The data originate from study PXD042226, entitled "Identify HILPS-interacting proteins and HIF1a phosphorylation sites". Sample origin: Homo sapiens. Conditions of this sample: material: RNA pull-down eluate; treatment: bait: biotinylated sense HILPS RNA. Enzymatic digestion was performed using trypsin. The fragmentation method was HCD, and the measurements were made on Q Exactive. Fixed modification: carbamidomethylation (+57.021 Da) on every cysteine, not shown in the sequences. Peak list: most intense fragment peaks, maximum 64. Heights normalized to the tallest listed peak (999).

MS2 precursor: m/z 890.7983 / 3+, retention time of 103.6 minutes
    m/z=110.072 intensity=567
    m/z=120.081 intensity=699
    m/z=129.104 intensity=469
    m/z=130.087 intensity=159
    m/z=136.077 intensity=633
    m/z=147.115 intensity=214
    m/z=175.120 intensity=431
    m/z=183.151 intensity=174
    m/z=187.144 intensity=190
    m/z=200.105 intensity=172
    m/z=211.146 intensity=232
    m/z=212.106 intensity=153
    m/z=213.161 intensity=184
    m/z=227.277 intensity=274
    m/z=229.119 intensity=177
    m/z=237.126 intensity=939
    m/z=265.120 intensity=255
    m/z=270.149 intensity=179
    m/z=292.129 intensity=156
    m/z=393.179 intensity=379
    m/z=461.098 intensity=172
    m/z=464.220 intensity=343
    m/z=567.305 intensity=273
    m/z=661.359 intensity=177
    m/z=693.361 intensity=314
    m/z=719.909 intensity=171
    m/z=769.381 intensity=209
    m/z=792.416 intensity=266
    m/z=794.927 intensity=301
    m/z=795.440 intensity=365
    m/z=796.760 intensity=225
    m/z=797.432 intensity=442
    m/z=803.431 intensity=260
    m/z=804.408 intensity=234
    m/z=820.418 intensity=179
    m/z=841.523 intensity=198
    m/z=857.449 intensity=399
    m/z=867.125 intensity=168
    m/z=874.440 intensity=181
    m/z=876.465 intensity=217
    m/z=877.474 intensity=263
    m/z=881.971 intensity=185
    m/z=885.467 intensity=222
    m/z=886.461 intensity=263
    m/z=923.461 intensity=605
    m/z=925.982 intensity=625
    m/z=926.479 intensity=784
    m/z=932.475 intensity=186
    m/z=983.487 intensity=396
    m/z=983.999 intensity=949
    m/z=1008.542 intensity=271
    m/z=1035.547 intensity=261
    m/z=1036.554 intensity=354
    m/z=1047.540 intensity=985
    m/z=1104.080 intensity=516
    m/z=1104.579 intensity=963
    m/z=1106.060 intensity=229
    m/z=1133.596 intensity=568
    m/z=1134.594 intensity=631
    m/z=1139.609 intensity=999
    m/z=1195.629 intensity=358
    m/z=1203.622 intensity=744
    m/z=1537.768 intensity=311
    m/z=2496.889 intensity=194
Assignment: TYQAIKDFN[+0.9840]REGLPLMVFANWR
Match probability: 98%
Not ruled out: nothing close
Modifications: deamidation on N9 | Mass error: +11.5 ppm | Measured neutral mass: 2669.373 Da | Order not shown by the fragments: T1-Y2, F8-N9, R10-L13, F18-W21
Peaks accounted for: 120.081 [imm. F] | 136.077 [imm. Y] | 175.120 [y1] | 183.151 [int LP-CO] | 200.105 [int QA] | 211.146 [int LP] | 237.126 [a2] | 265.120 [b2] | 292.129 [int YQ] | 393.179 [b3] | 464.220 [b4] | 567.305 [y9^2] | 693.361 [y5] | 769.381 [b13^2] | 792.416 [y6] | 794.927 [y13^2] | 820.418 [b7] | 874.440 [b15^2] | 923.461 [y7] | 925.982 [y15^2] | 926.479 [y15^2+i] | 983.487 [y16^2] | 1036.554 [y8] | 1047.540 [y17^2] | 1104.080 [y18^2] | 1104.579 [y18^2+i] | 1133.596 [y9] | 1134.594 [y9+i] | 1139.609 [y19^2] | 1203.622 [y20^2] | 1537.768 [b13]